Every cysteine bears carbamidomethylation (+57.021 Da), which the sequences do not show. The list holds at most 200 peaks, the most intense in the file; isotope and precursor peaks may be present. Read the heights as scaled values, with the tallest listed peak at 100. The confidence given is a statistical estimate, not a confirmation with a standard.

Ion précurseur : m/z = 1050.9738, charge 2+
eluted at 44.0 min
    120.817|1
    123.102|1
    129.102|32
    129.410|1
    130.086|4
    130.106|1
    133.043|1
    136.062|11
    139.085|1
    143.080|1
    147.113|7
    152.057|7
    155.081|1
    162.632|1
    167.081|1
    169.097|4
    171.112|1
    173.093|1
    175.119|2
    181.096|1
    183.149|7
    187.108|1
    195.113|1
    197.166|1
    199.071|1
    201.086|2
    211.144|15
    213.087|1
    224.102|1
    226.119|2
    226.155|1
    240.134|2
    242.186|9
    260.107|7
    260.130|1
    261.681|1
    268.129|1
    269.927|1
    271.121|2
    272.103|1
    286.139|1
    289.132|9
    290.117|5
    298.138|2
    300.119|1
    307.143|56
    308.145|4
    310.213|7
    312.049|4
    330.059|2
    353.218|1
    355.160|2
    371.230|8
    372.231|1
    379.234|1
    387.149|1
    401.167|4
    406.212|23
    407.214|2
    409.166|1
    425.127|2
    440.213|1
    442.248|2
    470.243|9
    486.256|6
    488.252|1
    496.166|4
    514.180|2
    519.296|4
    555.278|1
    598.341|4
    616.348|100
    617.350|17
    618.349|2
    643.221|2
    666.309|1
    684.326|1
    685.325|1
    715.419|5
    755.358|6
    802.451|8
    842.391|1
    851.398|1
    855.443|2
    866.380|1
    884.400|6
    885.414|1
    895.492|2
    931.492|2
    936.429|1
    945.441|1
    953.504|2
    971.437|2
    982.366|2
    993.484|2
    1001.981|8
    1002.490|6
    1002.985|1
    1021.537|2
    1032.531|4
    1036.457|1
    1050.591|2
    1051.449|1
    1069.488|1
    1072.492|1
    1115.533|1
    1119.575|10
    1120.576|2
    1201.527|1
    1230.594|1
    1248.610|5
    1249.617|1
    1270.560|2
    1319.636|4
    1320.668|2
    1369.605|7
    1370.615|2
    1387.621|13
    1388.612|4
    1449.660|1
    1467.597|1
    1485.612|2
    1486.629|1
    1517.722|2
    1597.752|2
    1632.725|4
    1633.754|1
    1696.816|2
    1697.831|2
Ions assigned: y(1) +K (147.113), y(2) +C (307.143), y(3) +V (406.212), y(4) +L (519.296), y(5) +P (616.348), y(6) +V (715.419), y(7) +S (802.451), y(8) +E (931.492), y(9) +T (1032.531), y(10) +S (1119.575), y(11) +E (1248.610), y(12) +A (1319.636), b(2) +LK (242.186), b(3) +E (371.230), b(4) +D (486.256), b(8) (982.366), b(13) (1485.612), y(1)-H2O (129.102), y(1)-NH3 (130.086), y(2)-H2O (289.132), y(2)-NH3 (290.117), y(11)-H2O (1230.594), y(14)-H3PO4 (1517.722), y(15)-H3PO4 (1632.725), y(17)-H3PO4++ (945.441), b(3)-H2O (353.218), b(5)-H3PO4 (555.278), b(6)-H3PO4 (684.326), b(7)-H3PO4 (755.358), b(8)-H3PO4 (884.400), b(9)-H3PO4 (971.437), b(10)-H3PO4 (1072.492), b(11)-H3PO4 (1201.527), b(13)-H3PO4 (1387.621), b(13)-H2O (1467.597), b(15)-H3PO4 (1597.752), b(16)-H3PO4 (1696.816), precursor-H3PO4++ (1001.981), int SV-H2O (169.097), int EA-CO (173.093), int PL-CO (183.149), int SV (187.108), int EA (201.086), int PL (211.144), int VC (260.107), int VPL (310.213), int PLVC (470.243), immonium C(cam) (133.043), y(1)-H2O isotope (130.106), y(2) isotope (308.145), b(3) isotope (372.231), y(3) isotope (407.214), y(5) isotope (617.350), y(5) 2nd isotope (618.349), precursor-H3PO4++ isotope (1002.490), precursor-H3PO4++ 2nd isotope (1002.985), y(10) isotope (1120.576), y(11) isotope (1249.617), b(16)-H3PO4 isotope (1697.831)
Top candidate: LKEDS[Phospho]EAESTESVPLVCK
Probability: 99%
Competing matches: none in contention
Mods: phosphorylation on S5
Formula: C84H142N21O37PS
Mass error: -0.2 ppm
Matched intensity: 77%
Bond coverage: 15 of 17
From protein: Metabotropic glycine receptor (Gpr158, Q8C419)
Residues: 861-878
Residues the ladder does not order: L1-K2, S5-E6

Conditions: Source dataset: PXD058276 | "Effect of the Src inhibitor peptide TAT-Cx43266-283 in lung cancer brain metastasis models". Sample source (organism): Mus musculus. The study tests whether the Src inhibitor peptide TAT-Cx43266-283 acts against lung cancer brain metastasis, using cancer stem cells from the murine LLC lung cancer line in vitro and as intracranial implants in immunocompetent mice. Phosphoproteomics of cells or brain tumour tissue was used to find signalling pathways changed by the peptide. Sample details: extract: phosphopeptides (titanium dioxide enrichment). The sample was digested using trypsin. Recorded on Q Exactive.